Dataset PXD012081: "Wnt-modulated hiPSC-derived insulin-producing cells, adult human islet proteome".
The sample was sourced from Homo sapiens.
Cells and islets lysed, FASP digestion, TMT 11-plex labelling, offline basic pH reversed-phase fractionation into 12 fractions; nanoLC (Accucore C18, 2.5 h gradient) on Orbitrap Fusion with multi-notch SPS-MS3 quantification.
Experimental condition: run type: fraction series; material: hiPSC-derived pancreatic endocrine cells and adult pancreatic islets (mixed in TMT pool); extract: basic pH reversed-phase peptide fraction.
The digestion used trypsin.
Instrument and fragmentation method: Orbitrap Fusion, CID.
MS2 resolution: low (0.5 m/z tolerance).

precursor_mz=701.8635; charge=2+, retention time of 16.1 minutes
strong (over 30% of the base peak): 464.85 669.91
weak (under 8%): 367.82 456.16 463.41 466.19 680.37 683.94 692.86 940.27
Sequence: [Acetyl]-M[Oxidation]VADPPRDSK[TMT6plex]
Posterior probability: 0.60
Close rivals: other, probability 0.40
Precursor neutral mass: 1401.712 Da
Fragment ions:
463.41  y2
464.85  y6^2
940.27  b8
692.86  prec-18^2